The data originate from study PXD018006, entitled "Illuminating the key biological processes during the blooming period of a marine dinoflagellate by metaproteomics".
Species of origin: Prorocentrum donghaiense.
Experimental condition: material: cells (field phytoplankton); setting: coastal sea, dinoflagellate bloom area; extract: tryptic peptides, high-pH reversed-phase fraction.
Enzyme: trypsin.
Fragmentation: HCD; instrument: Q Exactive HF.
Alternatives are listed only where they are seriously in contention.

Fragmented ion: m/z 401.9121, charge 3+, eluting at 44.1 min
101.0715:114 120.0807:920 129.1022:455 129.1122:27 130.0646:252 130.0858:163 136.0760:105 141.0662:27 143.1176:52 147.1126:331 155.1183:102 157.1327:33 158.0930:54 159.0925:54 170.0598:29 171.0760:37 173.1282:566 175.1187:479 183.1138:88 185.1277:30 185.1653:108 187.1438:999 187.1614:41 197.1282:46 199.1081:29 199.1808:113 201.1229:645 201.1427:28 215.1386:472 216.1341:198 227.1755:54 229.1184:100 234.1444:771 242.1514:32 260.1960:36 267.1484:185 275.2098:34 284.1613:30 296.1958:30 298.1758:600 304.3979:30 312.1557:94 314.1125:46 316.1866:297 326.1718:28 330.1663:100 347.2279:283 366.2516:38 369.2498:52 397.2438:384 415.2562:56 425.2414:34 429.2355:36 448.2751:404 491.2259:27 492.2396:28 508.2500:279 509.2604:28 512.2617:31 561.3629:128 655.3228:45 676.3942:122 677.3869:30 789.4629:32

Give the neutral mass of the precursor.
It is 1202.714 Da, since (m/z − 1.00728) × 3 gives that value.

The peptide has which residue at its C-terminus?
K, that is, lysine.

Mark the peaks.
{"y1-H2O": 129.1022, "y1-NH3": 130.0858, "y1": 147.1126, "internal TV-CO": 173.1282, "internal TV-H2O": 183.1138, "a2": 187.1438, "b2-H2O": 197.1282, "internal TV": 201.1229, "b2": 215.1386, "y2-H2O": 216.1341, "internal ID": 229.1184, "y2": 234.1444, "b3-H2O": 298.1758, "internal DIT-H2O": 312.1557, "b3": 316.1866, "internal DIT": 330.1663, "y3": 347.2279, "b4-H2O": 397.2438, "b4": 415.2562, "internal TVID": 429.2355, "y4": 448.2751, "y5": 561.3629, "y6": 676.3942, "y7": 789.4629}

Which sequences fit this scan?
#1 TLTVIDITLSK [99%]

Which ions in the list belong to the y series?
y1, y2, y3, y4, y5, y6 and y7.

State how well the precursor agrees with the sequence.
A theoretical m/z of 401.9113 puts the error at +1.9 ppm.

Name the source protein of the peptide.
DNA/RNA-binding protein Alba-like domain-containing protein (PCOR1329_LOCUS47666, A0ABN9UDQ0, Prorocentrum cordatum), residues 104 to 114.

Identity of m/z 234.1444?
Peak at m/z 234.1444, assigned y2: the last 2 residues (SK), charge 1+.